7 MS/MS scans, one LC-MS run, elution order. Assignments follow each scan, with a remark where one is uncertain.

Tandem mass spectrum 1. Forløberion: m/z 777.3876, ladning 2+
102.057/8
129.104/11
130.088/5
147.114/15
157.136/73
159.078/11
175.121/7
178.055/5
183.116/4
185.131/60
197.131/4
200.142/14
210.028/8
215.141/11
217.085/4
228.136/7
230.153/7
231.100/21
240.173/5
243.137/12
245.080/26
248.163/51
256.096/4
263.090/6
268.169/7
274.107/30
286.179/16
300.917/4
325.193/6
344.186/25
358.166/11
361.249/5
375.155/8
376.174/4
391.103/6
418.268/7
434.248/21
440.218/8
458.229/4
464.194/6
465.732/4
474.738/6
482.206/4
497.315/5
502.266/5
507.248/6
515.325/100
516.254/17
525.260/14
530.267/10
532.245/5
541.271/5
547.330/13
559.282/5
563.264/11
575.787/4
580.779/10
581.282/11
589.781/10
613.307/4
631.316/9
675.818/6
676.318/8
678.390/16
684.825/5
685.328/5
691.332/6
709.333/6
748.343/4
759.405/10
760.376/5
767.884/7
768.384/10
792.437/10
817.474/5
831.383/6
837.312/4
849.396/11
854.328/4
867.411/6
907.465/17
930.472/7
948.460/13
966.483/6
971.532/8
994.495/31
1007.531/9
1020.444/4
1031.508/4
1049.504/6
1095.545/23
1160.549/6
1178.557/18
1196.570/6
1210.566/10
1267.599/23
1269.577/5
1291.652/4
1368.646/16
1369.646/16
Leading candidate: ALTGDTSDNYPGITK via the M+1 peak - 0.99
Modifications: none
Calculated monoisotopic mass: 1551.7417 Da
Protein: DNA polymerase I (polA, A0AB35FX16)
Ion assignments: y1-H2O at 129.10 | y1-NH3 at 130.09 | y1 at 147.11 | a2 at 157.14 | int TG at 159.08 | b2 at 185.13 | int LT-H2O at 197.13 | int LT at 215.14 | int DT at 217.09 | y2-H2O at 230.15 | y2 at 248.16 | int TGD-H2O at 256.10 | b3-H2O at 268.17 | int TGD at 274.11 | b3 at 286.18 | b4-H2O at 325.19 | y3 at 361.25 | int TGDT at 375.16 | y4 at 418.27 | b5-H2O at 440.22 | b5 at 458.23 | y5-H2O at 497.32 | y5 at 515.33 | b6-H2O at 541.27 | b6 at 559.28 | y13-H2O(2+) at 675.82 | y13-NH3(2+) at 676.32 | y6 at 678.39 | y13(2+) at 684.83 | y13(2+) isotope at 685.33 | p-H2O(2+) at 767.88 | p-H2O(2+) isotope at 768.38 | y7 at 792.44 | y8 at 907.47 | y9 at 994.50 | b10-H2O at 1020.44 | y10 at 1095.55 | y11 at 1210.57 | y12 at 1267.60 | y13 at 1368.65 | y13 isotope at 1369.65

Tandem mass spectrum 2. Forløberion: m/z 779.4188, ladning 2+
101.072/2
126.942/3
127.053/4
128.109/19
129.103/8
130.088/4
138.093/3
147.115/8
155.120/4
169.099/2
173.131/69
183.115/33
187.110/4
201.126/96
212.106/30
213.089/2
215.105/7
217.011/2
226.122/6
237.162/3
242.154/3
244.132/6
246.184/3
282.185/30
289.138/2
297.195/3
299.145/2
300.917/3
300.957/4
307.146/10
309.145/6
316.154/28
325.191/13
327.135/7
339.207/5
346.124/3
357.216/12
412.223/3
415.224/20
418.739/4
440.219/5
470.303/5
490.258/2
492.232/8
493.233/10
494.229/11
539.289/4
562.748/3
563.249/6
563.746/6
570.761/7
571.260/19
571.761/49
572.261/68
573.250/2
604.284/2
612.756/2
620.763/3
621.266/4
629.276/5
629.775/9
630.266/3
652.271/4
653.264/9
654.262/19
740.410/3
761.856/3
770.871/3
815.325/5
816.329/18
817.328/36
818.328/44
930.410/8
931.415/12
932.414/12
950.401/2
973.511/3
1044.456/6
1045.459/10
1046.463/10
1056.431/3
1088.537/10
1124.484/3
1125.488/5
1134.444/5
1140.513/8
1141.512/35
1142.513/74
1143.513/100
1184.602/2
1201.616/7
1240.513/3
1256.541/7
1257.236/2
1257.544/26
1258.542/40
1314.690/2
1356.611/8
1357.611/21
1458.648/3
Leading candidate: DKLLN[+0.9840]DNEQLQVK - 0.55 / anything else - 0.45
Ion assignments: imm(Q) at 101.07 | y1-H2O at 129.10 | y1-NH3 at 130.09 | y1 at 147.12 | b2-H2O at 226.12 | b2 at 244.13 | y2 at 246.18 | b3-H2O at 339.21 | b3 at 357.22 | b4 at 470.30 | y8 at 973.51 | y9 at 1088.54 | b10 at 1184.60 | y10 at 1201.62 | y11 at 1314.69

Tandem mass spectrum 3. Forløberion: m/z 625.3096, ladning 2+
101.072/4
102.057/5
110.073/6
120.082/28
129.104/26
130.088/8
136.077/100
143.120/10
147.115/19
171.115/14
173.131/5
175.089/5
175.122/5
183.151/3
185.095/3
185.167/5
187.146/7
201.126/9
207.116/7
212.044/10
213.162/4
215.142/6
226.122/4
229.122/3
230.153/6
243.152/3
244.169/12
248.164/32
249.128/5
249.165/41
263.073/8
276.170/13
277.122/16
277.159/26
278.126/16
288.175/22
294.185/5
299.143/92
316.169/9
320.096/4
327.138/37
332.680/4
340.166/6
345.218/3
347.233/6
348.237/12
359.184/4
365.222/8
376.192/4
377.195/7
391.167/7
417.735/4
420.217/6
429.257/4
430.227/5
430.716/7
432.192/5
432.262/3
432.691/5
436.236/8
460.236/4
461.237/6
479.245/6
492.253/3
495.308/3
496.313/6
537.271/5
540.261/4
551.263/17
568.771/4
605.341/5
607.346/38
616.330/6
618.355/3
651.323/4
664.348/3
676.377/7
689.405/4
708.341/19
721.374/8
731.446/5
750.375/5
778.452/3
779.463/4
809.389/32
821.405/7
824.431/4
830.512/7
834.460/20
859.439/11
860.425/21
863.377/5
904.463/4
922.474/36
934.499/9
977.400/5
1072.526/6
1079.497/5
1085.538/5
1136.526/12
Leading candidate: YYLTGNGDAFK via the M+1 peak - 0.99
Modifications: none
Calculated monoisotopic mass: 1247.5823 Da
Protein: Lysin (C122C_1917, A0ABM9UYV9)
Ion assignments: imm(F) at 120.08 | y1-H2O at 129.10 | y1-NH3 at 130.09 | imm(Y) at 136.08 | y1 at 147.12 | y2-NH3 at 277.16 | y2 at 294.19 | a2 at 299.14 | b2 at 327.14 | y3 at 365.22 | int GDAF at 391.17 | y5 at 537.27 | y6 at 651.32 | y7 at 708.34 | y8 at 809.39 | y9-H2O at 904.46 | y9 at 922.47 | y10 at 1085.54

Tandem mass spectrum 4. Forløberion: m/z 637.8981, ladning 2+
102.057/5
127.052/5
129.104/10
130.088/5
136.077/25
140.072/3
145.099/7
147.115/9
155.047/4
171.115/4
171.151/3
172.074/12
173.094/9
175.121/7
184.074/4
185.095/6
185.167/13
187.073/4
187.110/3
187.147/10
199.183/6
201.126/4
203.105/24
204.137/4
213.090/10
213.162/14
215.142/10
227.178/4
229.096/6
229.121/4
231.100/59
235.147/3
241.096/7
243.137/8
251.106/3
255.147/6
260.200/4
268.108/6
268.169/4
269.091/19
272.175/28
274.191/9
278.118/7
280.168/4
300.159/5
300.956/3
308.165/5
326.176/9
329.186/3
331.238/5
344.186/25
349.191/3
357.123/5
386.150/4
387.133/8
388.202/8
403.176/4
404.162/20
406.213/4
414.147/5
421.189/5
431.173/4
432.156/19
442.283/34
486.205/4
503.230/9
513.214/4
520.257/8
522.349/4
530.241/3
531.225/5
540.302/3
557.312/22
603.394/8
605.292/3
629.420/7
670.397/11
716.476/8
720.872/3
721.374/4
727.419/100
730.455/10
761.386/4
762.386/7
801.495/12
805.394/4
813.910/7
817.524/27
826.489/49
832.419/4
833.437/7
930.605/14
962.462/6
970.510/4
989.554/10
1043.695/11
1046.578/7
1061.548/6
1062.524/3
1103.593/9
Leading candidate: TELLTITNLKK via the M+1 peak - 0.99
Modifications: none
Calculated monoisotopic mass: 1272.7653 Da
Protein: Amino acid ABC transporter ATP-binding protein (KII88_04520, A0AB35FYN9)
Ion assignments: imm(E) at 102.06 | y1-H2O at 129.10 | y1-NH3 at 130.09 | y1 at 147.12 | a2 at 203.11 | b2-H2O at 213.09 | b2 at 231.10 | b3-H2O at 326.18 | int ITN at 329.19 | b3 at 344.19 | y9(2+) at 522.35 | y5 at 603.39 | y6 at 716.48 | y7 at 817.52 | y8 at 930.61 | y9 at 1043.70

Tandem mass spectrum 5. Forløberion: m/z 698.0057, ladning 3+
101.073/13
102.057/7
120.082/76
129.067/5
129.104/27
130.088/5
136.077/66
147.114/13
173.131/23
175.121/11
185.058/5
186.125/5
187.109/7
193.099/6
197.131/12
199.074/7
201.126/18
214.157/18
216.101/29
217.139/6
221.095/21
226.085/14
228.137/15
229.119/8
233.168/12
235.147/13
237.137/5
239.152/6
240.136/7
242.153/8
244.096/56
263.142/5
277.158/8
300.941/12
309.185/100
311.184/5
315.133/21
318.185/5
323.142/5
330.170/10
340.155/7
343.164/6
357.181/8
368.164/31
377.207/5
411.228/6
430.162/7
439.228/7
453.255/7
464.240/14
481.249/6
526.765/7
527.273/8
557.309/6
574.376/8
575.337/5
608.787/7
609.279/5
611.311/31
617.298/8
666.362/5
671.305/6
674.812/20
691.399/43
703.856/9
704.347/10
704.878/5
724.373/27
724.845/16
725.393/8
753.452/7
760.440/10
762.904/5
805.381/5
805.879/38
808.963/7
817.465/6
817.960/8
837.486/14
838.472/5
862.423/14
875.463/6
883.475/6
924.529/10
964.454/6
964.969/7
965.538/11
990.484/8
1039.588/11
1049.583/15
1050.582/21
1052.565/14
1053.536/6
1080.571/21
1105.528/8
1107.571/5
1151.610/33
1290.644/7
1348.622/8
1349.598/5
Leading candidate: YGFIYVDQDDN[+0.9840]GEGTLKR via the M+1 peak - 0.50 / anything else - 0.50
Ion assignments: imm(Q) at 101.07 | imm(E) at 102.06 | imm(F) at 120.08 | imm(Y) at 136.08 | y1 at 175.12 | a2 at 193.10 | b2 at 221.10 | int GEG-H2O at 226.09 | int GEG at 244.10 | int GFI at 318.19 | int VDQ at 343.16 | b3 at 368.16 | a4 at 453.26 | b4 at 481.25 | y5 at 574.38 | y11-NH3(2+) at 608.79 | y11(2+) at 617.30 | y12(2+) at 674.81 | y7 at 760.44 | y14(2+) at 805.88 | y15(2+) at 862.42 | y8 at 875.46 | y10 at 1105.53 | y12 at 1348.62

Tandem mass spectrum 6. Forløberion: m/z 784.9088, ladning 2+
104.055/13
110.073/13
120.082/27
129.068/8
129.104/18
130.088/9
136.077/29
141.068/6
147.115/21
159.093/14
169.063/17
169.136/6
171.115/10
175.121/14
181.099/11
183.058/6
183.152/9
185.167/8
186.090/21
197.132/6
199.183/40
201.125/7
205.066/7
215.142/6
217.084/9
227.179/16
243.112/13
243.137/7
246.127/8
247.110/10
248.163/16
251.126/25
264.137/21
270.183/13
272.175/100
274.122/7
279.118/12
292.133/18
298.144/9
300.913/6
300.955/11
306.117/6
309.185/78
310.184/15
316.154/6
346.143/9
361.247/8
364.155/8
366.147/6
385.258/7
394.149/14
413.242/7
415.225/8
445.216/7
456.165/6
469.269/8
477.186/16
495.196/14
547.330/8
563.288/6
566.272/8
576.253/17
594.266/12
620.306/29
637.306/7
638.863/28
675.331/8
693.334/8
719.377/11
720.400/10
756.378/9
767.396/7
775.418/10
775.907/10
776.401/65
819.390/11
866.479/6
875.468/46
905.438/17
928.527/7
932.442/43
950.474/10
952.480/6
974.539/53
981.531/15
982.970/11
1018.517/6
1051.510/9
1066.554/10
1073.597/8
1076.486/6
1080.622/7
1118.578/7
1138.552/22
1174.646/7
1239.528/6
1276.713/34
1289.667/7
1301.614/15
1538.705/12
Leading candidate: MFDTVVVGVGNNTSK via the M+1 peak - 0.99
Modifications: none
Calculated monoisotopic mass: 1566.7712 Da
Protein: Phosphopantetheine adenylyltransferase (coaD, A0AB35FZV9)
Ion assignments: imm(M) at 104.06 | imm(F) at 120.08 | y1-H2O at 129.10 | y1-NH3 at 130.09 | y1 at 147.12 | a2 at 251.13 | b2 at 279.12 | int DTV-H2O at 298.14 | int DTV at 316.15 | int FDT-H2O at 346.14 | int FDT at 364.16 | a3 at 366.15 | b3 at 394.15 | int DTVV at 415.23 | b4-H2O at 477.19 | b4 at 495.20 | y5 at 563.29 | a5 at 566.27 | b5-H2O at 576.25 | b5 at 594.27 | y6 at 620.31 | b6-H2O at 675.33 | b6 at 693.33 | y7 at 719.38 | y8 at 776.40 | y9 at 875.47 | y10 at 974.54 | y11 at 1073.60 | y12 at 1174.65 | y13 at 1289.67

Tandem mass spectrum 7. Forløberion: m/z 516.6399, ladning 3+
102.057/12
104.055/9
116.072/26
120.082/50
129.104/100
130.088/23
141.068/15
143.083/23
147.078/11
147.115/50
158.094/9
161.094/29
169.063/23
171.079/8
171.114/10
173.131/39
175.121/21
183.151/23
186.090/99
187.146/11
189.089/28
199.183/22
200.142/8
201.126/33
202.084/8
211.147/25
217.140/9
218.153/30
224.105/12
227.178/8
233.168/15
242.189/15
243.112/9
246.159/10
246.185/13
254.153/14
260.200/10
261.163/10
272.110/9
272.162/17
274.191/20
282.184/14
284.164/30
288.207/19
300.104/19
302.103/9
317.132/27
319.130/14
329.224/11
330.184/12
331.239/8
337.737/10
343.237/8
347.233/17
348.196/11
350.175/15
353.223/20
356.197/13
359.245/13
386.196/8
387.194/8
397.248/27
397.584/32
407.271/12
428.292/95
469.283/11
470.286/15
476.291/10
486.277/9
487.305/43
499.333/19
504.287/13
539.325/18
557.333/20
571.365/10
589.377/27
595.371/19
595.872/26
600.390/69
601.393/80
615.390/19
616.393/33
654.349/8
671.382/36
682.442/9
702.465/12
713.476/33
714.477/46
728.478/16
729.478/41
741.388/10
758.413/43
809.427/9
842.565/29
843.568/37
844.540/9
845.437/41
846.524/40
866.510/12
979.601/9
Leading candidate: LKLFSLSSNEPLAK via the M+1 peak - 0.99
Modifications: none
Calculated monoisotopic mass: 1545.8766 Da
Ion assignments: imm(E) at 102.06 | imm(F) at 120.08 | y1-H2O at 129.10 | y1-NH3 at 130.09 | y1 at 147.12 | y2-H2O at 200.14 | y2-NH3 at 201.13 | y2 at 218.15 | b2 at 242.19 | int PLA at 282.18 | int LFS-H2O at 330.18 | y3 at 331.24 | int LFS at 348.20 | y4 at 428.29 | int KLFS at 476.29 | y5-H2O at 539.33 | y5 at 557.33 | b5-H2O at 571.37 | b5 at 589.38 | y6-NH3 at 654.35 | y6 at 671.38 | b6 at 702.47 | y7-NH3 at 741.39 | y7 at 758.41 | y8 at 845.44

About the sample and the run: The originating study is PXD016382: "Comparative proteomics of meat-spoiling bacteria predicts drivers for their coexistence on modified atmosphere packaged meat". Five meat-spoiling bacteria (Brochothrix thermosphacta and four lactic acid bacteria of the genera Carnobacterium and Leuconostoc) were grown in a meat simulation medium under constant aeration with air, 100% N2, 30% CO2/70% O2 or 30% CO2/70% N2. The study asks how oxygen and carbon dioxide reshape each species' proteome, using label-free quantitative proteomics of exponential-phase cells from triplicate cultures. Sample details: material: bacterial cells; medium: meat simulation medium; time: exponential growth phase. The digest was prepared with trypsin. Recorded with HCD fragmentation (instrument: Q Exactive HF-X).